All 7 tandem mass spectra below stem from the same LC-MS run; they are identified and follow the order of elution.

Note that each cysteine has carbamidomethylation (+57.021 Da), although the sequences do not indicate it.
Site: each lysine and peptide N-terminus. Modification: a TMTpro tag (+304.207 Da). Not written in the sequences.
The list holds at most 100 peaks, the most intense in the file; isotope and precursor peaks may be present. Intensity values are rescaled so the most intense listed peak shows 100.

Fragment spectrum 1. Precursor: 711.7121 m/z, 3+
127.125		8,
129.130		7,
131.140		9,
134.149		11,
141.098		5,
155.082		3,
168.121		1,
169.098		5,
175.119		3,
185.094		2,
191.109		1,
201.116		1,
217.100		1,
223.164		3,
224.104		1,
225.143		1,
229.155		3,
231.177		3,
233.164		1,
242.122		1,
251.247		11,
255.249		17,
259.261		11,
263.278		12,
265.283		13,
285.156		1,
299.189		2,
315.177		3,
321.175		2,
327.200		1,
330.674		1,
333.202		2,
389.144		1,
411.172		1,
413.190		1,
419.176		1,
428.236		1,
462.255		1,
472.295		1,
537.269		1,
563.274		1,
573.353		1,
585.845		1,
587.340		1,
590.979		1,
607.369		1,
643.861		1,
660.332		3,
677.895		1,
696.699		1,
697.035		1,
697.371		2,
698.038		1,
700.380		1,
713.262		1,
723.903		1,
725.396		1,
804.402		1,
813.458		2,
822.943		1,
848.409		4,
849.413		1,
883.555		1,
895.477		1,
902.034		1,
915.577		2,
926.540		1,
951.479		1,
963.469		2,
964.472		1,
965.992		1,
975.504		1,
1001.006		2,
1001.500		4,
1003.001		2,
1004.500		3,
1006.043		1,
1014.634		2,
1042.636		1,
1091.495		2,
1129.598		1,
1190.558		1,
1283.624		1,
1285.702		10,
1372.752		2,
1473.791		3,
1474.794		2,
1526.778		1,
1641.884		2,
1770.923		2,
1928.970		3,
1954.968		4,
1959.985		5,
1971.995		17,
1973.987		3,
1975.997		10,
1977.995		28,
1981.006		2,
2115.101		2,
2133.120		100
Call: QRPGSLVQDSTPAETSR
Est. probability: 90%
Other contenders: none
Molecular formula: C82[13C]7H150N26[15N]2O32; Precursor error: -0.1 ppm; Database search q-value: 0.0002; Species: Cricetulus griseus
Peaks accounted for: 127.125 (reporter ion), 129.130 (reporter ion), 131.140 (reporter ion), 134.149 (reporter ion), 175.119 (y1), 330.674 (y6(2+)), 563.274 (y5), 585.845 (b8(2+)), 660.332 (y6), 813.458 (b5-NH3), 848.409 (y8), 849.413 (y8+i), 926.540 (b6-NH3), 1014.634 (a7), 1042.636 (b7), 1091.495 (y10), 1190.558 (y11), 1285.702 (b9), 1372.752 (b10), 1473.791 (b11), 1474.794 (b11+i), 1641.884 (b13), 1770.923 (b14), 2133.120 (parent)

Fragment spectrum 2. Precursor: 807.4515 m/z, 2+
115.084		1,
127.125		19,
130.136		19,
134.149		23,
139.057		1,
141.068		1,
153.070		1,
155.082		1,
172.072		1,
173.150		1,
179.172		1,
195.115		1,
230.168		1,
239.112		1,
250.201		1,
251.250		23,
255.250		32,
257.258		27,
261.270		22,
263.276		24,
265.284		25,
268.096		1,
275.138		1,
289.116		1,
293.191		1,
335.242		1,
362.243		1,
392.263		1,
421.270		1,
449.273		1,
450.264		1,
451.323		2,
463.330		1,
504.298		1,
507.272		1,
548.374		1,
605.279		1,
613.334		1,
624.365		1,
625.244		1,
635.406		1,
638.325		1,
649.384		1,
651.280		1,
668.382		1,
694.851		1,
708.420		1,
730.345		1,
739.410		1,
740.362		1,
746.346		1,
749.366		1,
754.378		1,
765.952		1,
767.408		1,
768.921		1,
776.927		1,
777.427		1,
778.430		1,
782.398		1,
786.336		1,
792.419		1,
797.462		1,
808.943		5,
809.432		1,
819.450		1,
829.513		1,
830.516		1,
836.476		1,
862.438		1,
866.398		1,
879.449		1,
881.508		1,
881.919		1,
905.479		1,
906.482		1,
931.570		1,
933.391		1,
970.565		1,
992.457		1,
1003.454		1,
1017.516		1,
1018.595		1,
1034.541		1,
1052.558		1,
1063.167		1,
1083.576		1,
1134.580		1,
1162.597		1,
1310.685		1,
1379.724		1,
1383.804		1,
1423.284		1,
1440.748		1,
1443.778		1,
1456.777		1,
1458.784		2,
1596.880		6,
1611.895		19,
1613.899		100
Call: GSLSEQQEK
Est. probability: 90%
Other contenders: none
Molecular formula: C56[13C]14H118N14[15N]4O24; Precursor error: -2.0 ppm; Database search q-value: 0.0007
Peaks accounted for: 127.125 (reporter ion), 130.136 (reporter ion), 134.149 (reporter ion), 362.243 (b1), 421.270 (a2), 449.273 (b2), 451.323 (y1), 649.384 (b4), 708.420 (y3), 819.450 (y4-NH3), 836.476 (y4), 1017.516 (b7-NH3), 1034.541 (b7), 1052.558 (y6), 1613.899 (parent)

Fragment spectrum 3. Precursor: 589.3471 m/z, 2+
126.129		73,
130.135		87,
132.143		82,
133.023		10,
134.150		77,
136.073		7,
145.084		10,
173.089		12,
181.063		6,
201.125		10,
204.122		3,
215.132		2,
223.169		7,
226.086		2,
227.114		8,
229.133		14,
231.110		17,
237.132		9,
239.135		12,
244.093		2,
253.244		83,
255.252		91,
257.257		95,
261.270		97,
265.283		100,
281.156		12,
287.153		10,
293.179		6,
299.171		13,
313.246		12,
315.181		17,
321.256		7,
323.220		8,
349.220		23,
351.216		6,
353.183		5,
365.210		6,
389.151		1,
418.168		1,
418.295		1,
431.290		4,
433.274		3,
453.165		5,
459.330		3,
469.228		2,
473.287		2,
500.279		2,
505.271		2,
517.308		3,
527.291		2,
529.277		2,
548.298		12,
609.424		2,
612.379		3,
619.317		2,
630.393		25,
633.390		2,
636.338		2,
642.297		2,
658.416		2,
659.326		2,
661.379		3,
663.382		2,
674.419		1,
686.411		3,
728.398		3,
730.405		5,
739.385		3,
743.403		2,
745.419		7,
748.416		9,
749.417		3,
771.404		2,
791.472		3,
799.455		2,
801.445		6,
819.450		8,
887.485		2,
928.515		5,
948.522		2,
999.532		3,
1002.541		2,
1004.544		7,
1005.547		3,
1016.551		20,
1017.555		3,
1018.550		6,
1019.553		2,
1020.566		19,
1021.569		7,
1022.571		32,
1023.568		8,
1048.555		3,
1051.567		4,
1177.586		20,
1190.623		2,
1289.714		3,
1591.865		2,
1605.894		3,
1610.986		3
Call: QDLSAIAR
Est. probability: 90%
Other contenders: none
Molecular formula: C44[13C]7H89N13[15N]2O16; Precursor error: +0.8 ppm; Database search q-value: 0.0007; Species: Cricetulus griseus
Peaks accounted for: 126.129 (reporter ion), 130.135 (reporter ion), 132.143 (reporter ion), 134.150 (reporter ion), 433.274 (b1), 500.279 (y5-NH3), 517.308 (y5), 548.298 (b2), 612.379 (y6-H2O), 630.393 (y6), 633.390 (a3), 661.379 (b3), 728.398 (y7-NH3), 730.405 (b4-H2O), 745.419 (y7), 748.416 (b4), 749.417 (b4+i), 801.445 (b5-H2O), 819.450 (b5)

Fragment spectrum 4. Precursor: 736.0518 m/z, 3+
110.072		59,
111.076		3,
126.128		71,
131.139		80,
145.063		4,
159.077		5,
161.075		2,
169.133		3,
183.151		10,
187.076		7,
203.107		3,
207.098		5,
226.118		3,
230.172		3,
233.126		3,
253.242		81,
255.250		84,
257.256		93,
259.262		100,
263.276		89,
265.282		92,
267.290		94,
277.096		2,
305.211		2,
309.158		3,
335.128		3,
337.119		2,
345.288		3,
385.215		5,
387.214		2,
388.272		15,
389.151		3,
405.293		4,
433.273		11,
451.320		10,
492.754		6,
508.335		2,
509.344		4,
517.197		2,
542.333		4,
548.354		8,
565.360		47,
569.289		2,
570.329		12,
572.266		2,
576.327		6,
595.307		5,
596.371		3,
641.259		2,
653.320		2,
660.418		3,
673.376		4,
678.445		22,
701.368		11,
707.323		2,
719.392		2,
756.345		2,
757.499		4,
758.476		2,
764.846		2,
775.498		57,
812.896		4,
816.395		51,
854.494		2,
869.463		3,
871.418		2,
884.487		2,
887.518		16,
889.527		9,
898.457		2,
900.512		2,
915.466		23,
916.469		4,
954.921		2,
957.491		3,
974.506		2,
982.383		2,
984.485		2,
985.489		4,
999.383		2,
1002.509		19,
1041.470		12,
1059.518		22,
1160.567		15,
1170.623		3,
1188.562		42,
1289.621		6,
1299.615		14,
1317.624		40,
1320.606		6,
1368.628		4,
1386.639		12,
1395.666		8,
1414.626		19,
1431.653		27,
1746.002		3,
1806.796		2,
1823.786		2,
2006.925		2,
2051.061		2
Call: QHMDVSGEENPLNK
Est. probability: 99%
Other contenders: none
Molecular formula: C81[13C]14H154N22[15N]4O31S; Precursor error: -0.4 ppm; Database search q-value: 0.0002
Peaks accounted for: 110.072 (Imm-H), 111.076 (Imm-H+i), 126.128 (reporter ion), 131.139 (reporter ion), 305.211 (whole tag), 433.273 (b1), 451.320 (y1), 492.754 (b6-H2O(2+)), 542.333 (a2), 565.360 (y2), 570.329 (b2), 673.376 (a3), 678.445 (y3), 701.368 (b3), 707.323 (b10-H2O(2+)), 756.345 (b11-NH3(2+)), 758.476 (y4-NH3), 764.846 (b11(2+)), 775.498 (y4), 812.896 (b12-NH3(2+)), 816.395 (b4), 889.527 (y5), 915.466 (b5), 916.469 (b5+i), 974.506 (a6), 984.485 (b6-H2O), 1002.509 (b6), 1059.518 (b7), 1160.567 (a8), 1188.562 (b8), 1299.615 (b9-H2O), 1317.624 (b9), 1414.626 (b10-NH3), 1431.653 (b10)

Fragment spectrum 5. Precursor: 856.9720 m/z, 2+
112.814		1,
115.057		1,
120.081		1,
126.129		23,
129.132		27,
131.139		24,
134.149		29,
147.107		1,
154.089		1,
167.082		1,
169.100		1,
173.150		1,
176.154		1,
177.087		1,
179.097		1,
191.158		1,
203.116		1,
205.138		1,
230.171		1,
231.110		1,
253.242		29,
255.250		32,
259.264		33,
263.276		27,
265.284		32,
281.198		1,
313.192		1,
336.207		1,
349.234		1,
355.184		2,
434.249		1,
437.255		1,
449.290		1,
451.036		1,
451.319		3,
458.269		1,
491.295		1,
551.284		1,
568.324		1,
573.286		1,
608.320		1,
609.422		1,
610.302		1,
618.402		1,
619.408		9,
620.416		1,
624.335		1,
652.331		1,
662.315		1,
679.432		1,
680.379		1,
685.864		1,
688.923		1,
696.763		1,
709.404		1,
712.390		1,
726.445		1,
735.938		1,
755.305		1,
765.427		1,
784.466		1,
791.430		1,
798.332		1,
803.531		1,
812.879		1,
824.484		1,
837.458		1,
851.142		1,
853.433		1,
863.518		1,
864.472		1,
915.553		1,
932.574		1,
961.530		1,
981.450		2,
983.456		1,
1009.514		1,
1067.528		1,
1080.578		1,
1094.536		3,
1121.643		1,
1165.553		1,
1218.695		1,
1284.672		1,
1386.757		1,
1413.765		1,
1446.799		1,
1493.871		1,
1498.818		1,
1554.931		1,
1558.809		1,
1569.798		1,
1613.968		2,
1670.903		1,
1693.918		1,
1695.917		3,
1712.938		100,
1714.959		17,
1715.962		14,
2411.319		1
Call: MDTEEALPAK
Est. probability: 90%
Other contenders: none
Molecular formula: C62[13C]14H127N13[15N]4O24S; Precursor error: -1.0 ppm; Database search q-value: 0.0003
Peaks accounted for: 126.129 (reporter ion), 129.132 (reporter ion), 131.139 (reporter ion), 134.149 (reporter ion), 451.319 (y1), 551.284 (b2), 619.408 (y3), 620.416 (y3+i), 624.335 (a3), 652.331 (b3), 803.531 (y5), 915.553 (y6-NH3), 932.574 (y6), 981.450 (b6), 1094.536 (b7), 1712.938 (parent)

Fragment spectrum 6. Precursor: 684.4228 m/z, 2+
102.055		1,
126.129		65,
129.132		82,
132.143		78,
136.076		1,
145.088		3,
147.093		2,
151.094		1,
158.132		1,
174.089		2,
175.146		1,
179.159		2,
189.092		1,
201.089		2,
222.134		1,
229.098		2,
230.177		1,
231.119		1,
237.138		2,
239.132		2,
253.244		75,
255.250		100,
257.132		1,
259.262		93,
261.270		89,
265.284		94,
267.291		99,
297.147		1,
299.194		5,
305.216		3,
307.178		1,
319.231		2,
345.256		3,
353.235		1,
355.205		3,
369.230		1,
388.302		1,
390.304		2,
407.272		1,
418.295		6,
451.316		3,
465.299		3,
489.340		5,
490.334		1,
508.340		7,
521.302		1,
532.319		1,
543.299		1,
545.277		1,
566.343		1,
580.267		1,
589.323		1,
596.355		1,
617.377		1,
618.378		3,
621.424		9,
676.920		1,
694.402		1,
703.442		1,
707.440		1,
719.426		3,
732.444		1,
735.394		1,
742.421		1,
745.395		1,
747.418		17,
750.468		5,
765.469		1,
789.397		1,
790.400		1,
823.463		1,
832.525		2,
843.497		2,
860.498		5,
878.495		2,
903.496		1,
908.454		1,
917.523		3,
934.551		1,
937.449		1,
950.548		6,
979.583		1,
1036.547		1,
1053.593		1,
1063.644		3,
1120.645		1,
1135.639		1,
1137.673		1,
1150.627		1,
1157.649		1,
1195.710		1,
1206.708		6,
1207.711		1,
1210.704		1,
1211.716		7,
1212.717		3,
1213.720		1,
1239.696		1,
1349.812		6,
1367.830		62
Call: LAEELGK
Est. probability: 85%
Other contenders: none
Molecular formula: C49[13C]14H108N10[15N]4O18; Precursor error: -0.5 ppm; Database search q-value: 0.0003
Peaks accounted for: 102.055 (Imm-E), 126.129 (reporter ion), 129.132 (reporter ion), 132.143 (reporter ion), 305.216 (whole tag), 390.304 (a1), 418.295 (b1), 451.316 (y1), 489.340 (b2), 508.340 (y2), 618.378 (b3), 621.424 (y3), 719.426 (a4), 732.444 (y4-H2O), 747.418 (b4), 750.468 (y4), 860.498 (b5), 917.523 (b6), 950.548 (y6), 1367.830 (parent)

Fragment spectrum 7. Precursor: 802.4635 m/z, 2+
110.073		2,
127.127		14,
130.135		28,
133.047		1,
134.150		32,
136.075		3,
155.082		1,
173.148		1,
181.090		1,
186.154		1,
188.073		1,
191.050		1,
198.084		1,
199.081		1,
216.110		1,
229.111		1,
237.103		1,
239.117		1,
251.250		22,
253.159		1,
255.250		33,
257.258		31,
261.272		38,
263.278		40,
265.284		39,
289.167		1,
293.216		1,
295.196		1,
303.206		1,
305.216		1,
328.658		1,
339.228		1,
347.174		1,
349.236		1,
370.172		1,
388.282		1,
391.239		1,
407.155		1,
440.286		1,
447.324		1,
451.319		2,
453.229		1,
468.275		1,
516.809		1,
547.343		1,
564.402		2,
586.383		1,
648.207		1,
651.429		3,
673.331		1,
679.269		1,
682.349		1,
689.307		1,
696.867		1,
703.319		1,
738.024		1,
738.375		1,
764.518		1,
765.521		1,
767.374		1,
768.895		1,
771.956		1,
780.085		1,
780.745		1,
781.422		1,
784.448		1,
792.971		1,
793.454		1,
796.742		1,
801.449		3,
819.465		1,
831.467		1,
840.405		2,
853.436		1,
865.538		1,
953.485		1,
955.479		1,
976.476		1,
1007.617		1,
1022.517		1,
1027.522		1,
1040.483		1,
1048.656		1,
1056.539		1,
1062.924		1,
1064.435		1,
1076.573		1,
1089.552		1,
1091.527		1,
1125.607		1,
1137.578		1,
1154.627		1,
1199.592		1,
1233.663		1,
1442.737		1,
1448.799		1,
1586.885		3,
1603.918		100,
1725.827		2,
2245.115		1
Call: YENELSLK
Est. probability: 90%
Other contenders: none
Molecular formula: C60[13C]14H120N12[15N]4O22; Precursor error: +0.6 ppm; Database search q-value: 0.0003
Peaks accounted for: 127.127 (reporter ion), 130.135 (reporter ion), 134.150 (reporter ion), 136.075 (Imm-Y), 305.216 (whole tag), 440.286 (a1), 451.319 (y1), 468.275 (b1), 564.402 (y2), 651.429 (y3), 764.518 (y4), 765.521 (y4+i), 793.454 (parent-H2O(2+)), 840.405 (b4), 953.485 (b5), 1022.517 (b6-H2O), 1603.918 (parent)

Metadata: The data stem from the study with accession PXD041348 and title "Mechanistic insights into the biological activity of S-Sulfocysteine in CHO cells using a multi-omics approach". The origin of the sample is Cricetulus griseus. Sample details: run type: fraction series; strain: CHO-K1 GS; material: cells; extract: tryptic peptides, high pH reversed-phase fraction; fraction: fraction 2. Proteolysis: trypsin. Measurements were performed with timsTOF Pro as the instrument.